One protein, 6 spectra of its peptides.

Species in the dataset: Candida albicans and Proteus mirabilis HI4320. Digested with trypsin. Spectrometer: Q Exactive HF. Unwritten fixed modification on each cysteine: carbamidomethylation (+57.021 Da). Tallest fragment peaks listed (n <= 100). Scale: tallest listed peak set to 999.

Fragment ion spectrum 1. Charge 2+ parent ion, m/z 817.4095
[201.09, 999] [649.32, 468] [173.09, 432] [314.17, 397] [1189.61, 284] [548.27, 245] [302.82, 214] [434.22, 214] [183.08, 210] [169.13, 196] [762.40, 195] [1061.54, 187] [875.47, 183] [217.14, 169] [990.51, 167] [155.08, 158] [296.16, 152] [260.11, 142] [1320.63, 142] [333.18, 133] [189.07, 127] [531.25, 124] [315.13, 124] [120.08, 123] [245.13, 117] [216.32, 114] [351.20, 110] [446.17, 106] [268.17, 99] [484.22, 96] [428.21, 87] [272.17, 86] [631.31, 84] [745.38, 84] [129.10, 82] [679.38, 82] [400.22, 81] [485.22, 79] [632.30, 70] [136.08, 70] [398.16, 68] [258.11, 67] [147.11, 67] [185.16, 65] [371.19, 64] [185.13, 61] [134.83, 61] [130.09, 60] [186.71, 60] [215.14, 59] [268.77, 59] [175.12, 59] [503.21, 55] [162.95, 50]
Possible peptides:
- EALMGAADIITNTGEK | 99%
Assignments: 147.11 (y1), 333.18 (y3), 434.22 (y4), 548.27 (y5), 649.32 (y6), 762.40 (y7), 875.47 (y8), 990.51 (y9), 1061.54 (y10), 1189.61 (y12), 1320.63 (y13), 201.09 (b2), 314.17 (b3), 129.10 (y1-18), 130.09 (y1-17), 531.25 (y5-17), 631.31 (y6-18), 632.30 (y6-17), 745.38 (y7-17), 183.08 (b2-18), 296.16 (b3-18), 484.22 (b5-18), 173.09 (a2), 185.13 (int(AL)), 189.07 (int(MG)), 215.14 (int(IT)), 217.14 (int(LM-28)), 245.13 (int(LM)), 258.11 (int(AAD)), 260.11 (int(MGA))

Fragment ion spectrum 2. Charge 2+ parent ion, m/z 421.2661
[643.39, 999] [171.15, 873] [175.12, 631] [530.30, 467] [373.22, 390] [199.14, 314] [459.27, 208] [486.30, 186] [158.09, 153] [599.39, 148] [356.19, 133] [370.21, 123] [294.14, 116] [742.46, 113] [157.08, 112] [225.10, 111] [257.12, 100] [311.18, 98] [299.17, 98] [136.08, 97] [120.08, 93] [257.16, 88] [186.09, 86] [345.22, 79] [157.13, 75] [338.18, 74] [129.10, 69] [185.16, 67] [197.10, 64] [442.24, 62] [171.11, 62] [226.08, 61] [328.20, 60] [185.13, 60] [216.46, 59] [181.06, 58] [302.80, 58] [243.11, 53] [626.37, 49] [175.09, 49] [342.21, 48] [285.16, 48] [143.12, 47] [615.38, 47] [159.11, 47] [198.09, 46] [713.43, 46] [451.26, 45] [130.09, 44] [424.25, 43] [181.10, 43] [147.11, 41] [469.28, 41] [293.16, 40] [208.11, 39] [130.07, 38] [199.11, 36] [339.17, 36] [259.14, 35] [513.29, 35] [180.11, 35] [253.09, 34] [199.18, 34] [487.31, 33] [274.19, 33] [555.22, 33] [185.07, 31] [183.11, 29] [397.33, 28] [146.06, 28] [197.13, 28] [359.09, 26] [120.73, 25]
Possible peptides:
- VVLANAVR | 99%
Assignments: 175.12 (y1), 274.19 (y2), 345.22 (y3), 459.27 (y4), 530.30 (y5), 643.39 (y6), 742.46 (y7), 199.14 (b2), 158.09 (y1-17), 257.16 (y2-17), 328.20 (y3-17), 442.24 (y4-17), 626.37 (y6-17), 171.15 (a2), 143.12 (int(AV-28)), 157.13 (int(LA-28)), 171.11 (int(AV)), 185.13 (int(LA)), 186.09 (int(AN)), 257.12 (int(ANA)), 285.16 (int(NAV)), 299.17 (int(LAN)), 356.19 (int(ANAV)), 370.21 (int(LANA))

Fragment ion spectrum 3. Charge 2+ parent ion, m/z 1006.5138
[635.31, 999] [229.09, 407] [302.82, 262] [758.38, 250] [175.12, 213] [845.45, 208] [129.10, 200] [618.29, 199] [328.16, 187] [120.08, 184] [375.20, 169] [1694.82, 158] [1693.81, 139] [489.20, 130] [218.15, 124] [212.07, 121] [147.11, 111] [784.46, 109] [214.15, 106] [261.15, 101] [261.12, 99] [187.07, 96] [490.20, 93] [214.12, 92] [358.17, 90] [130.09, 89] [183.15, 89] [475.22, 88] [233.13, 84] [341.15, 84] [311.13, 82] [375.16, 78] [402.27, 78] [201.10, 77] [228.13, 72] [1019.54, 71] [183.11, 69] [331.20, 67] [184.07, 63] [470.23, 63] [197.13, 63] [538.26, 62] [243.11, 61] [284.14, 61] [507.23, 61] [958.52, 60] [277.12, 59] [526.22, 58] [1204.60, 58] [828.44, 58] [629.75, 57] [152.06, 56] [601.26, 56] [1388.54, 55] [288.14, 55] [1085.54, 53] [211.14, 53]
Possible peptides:
- NNVQNNQLELPIPYNNK | 99%
Assignments: 147.11 (y1), 261.15 (y2), 375.20 (y3), 538.26 (y4), 635.31 (y5), 845.45 (y7), 229.09 (b2), 328.16 (b3), 129.10 (y1-18), 130.09 (y1-17), 618.29 (y5-17), 212.07 (b2-17), 311.13 (b3-17), 201.10 (a2), 183.15 (int(LP-28)), 211.14 (int(LP)), 214.12 (int(NV)), 228.13 (int(VQ)), 233.13 (int(PY-28)), 243.11 (int(QN)), 261.12 (int(PY)), 470.23 (int(NNQL))

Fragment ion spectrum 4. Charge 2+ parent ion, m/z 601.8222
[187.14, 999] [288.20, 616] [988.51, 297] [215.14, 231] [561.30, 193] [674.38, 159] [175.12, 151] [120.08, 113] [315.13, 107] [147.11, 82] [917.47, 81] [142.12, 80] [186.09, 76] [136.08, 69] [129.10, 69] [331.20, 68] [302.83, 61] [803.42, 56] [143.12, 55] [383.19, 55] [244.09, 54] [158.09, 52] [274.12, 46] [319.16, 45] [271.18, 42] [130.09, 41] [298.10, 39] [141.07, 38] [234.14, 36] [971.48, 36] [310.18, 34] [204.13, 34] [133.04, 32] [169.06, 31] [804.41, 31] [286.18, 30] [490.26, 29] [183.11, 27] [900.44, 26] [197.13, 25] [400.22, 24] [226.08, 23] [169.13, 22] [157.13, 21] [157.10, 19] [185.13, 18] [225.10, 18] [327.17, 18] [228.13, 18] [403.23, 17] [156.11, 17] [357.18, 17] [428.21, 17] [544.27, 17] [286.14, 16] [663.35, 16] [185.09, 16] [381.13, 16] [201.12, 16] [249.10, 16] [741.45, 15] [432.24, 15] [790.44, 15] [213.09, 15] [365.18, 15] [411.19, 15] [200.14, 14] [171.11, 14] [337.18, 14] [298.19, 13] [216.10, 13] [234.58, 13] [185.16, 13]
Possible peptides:
- TIANEIASDLR | 99%
Assignments: 175.12 (y1), 288.20 (y2), 403.23 (y3), 490.26 (y4), 561.30 (y5), 674.38 (y6), 803.42 (y7), 917.47 (y8), 988.51 (y9), 215.14 (b2), 286.18 (b3), 400.22 (b4), 158.09 (y1-17), 271.18 (y2-17), 544.27 (y5-17), 900.44 (y8-17), 971.48 (y9-17), 197.13 (b2-18), 383.19 (b4-17), 187.14 (a2), 157.13 (int(IA-28)), 185.13 (int(IA)), 186.09 (int(AN)), 216.10 (int(NE-28)), 226.08 (int(NE-18)), 244.09 (int(NE)), 315.13 (int(ANE)), 357.18 (int(NEI)), 428.21 (int(IANE))

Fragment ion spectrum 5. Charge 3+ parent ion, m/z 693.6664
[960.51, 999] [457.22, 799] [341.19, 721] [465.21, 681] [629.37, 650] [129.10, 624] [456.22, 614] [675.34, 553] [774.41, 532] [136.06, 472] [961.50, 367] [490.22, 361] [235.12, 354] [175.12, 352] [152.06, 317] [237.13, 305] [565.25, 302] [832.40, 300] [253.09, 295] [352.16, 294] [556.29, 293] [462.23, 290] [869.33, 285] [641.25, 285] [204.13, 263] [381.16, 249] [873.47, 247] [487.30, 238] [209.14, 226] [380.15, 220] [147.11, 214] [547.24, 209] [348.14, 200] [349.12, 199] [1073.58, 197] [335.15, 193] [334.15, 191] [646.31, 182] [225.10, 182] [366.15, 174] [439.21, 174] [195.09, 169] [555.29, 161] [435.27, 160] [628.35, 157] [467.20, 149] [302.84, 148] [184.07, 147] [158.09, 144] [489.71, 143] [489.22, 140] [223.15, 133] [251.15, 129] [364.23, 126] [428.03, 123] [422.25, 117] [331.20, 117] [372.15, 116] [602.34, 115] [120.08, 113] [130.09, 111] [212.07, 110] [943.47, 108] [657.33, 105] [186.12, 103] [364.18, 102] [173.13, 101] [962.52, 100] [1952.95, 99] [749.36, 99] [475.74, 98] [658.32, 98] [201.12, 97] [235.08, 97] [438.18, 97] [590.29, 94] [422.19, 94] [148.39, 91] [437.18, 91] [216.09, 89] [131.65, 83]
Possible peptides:
- NNHSAETDHLSVTADRPSK | 99%
Assignments: 147.11 (y1), 331.20 (y3), 487.30 (y4), 774.41 (y7), 873.47 (y8), 960.51 (y9), 1073.58 (y10), 366.15 (b3), 869.33 (b8), 129.10 (y1-18), 130.09 (y1-17), 943.47 (y9-17), 212.07 (b2-17), 348.14 (b3-18), 349.12 (b3-17)

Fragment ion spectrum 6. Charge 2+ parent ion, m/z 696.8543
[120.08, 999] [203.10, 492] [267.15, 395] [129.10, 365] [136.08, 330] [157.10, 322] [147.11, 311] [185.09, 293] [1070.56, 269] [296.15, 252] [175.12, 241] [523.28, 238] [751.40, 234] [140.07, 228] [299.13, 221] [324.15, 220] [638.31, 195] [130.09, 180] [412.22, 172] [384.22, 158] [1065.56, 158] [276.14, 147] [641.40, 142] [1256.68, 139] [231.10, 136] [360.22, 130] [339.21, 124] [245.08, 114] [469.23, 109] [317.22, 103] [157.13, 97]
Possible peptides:
- TEPSNILDYNVK | 99%
Assignments: 147.11 (y1), 360.22 (y3), 523.28 (y4), 638.31 (y5), 751.40 (y6), 1065.56 (y9), 231.10 (b2), 129.10 (y1-18), 130.09 (y1-17), 203.10 (a2), 299.13 (int(PSN)), 412.22 (int(PSNI)), 136.08 (Imm-Y)

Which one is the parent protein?
Colicin (PMIP30, B1VJ71, Proteus mirabilis).

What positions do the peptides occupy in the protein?
NNHSAETDHLSVTADRPSK (4-22), NNVQNNQLELPIPYNNK (100-116), TEPSNILDYNVK (203-214), EALMGAADIITNTGEK (291-306), TIANEIASDLR (317-327), VVLANAVR (361-368).

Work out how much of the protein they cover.
17% of the protein: 83 of 488 residues.